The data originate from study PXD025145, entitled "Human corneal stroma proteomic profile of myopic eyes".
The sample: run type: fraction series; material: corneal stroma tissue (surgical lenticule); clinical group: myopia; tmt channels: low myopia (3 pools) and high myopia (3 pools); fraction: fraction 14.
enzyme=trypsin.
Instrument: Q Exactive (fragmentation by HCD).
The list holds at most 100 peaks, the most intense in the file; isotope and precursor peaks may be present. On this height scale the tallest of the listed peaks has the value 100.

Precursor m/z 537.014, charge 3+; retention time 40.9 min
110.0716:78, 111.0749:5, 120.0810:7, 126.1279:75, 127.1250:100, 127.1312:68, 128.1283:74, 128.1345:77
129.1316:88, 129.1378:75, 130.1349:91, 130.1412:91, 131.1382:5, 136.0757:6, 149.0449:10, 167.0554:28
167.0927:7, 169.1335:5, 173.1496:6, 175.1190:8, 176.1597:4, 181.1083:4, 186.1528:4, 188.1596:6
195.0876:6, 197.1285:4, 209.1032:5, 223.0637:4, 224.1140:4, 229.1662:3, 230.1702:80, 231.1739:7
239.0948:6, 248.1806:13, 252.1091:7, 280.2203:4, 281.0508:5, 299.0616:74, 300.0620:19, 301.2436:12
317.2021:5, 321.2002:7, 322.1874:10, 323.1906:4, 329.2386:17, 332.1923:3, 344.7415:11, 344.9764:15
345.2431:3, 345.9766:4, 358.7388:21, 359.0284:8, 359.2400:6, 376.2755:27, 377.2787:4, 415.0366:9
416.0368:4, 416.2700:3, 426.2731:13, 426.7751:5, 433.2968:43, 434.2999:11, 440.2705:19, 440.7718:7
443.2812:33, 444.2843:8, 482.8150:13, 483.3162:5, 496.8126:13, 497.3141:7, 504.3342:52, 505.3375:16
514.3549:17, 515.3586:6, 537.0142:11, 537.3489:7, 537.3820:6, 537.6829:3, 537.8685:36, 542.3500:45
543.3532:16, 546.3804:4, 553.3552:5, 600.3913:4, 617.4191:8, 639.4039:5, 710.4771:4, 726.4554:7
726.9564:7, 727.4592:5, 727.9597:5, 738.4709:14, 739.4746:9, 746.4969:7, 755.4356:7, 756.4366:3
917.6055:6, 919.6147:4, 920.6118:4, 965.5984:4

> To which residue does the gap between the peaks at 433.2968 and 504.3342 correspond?
The spacing of 71.0374 matches alanine (A), whose residue mass is 71.0371.

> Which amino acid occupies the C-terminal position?
That is lysine (K).

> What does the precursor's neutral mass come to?
1608.020 Da, i.e. (m/z − 1.00728) × 3.

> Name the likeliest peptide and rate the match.
(+229.16)-K(+229.16)EYLIAGK(+229.16)
Estimated confidence: high, 99%
Other candidates: none in contention

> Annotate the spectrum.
{"126.13": "reporter", "127.13": "reporter", "127.13": "reporter", "128.13": "reporter", "128.13": "reporter", "129.13": "reporter", "129.14": "reporter", "130.13": "reporter", "130.14": "reporter", "131.14": "reporter", "136.08": "imm. Y", "230.17": "cleaved tag", "231.17": "cleaved tag isotope", "358.74": "b2^2+", "359.24": "b2^2+ isotope", "376.28": "y1", "377.28": "y1 isotope", "416.27": "y2-NH3", "433.30": "y2", "434.30": "y2 isotope", "440.27": "b3^2+", "440.77": "b3^2+ isotope", "496.81": "b4^2+", "497.31": "b4^2+ isotope", "504.33": "y3", "505.34": "y3 isotope", "537.01": "p^3+", "537.35": "p^3+ isotope", "537.68": "p^3+ 2nd isotope", "553.36": "b5^2+", "600.39": "y4-NH3", "617.42": "y4"}
Probable second peptide in the scan: (+229.16)-VNVPVIGGHAGK(+229.16) (3+), giving b2 443.28, b3 542.35, b4 639.40, b5 738.47, y6 755.44, b8 965.60